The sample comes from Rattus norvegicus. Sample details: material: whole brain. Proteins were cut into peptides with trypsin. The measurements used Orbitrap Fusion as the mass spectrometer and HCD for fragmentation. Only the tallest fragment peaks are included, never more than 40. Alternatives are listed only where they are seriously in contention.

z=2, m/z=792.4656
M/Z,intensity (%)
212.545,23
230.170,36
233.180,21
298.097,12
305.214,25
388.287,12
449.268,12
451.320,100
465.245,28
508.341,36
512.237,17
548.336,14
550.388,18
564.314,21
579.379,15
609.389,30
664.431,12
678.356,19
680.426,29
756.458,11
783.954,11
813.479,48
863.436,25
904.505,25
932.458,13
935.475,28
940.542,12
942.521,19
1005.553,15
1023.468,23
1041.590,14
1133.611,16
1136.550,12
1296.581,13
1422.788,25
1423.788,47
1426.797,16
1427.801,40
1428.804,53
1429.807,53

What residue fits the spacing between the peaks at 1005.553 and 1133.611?
A gap of 128.058 fits glutamine (Q), residue mass 128.059.

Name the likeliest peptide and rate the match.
{"[+304.2071]-GSVNELTQK[+304.2071]": "confident"}

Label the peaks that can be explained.
305.214 is tag ion, 449.268 is b2, 451.320 is y1, 548.336 is b3, 579.379 is y2, 680.426 is y3, 783.954 is prec-NH3^2, 904.505 is b6, 1005.553 is b7, 1133.611 is b8
Likely also present: [+304.2071]-C[+57.0215]VNGQC[+57.0215]IC[+57.0215]HEGFTGK[+304.2071] (3+), giving 508.341 is y2, 564.314 is b2, 609.389 is y3, 678.356 is b3, 756.458 is y4, 813.479 is y5, 863.436 is b5, 942.521 is y6, 1023.468 is b6, 1136.550 is b7, 1296.581 is b8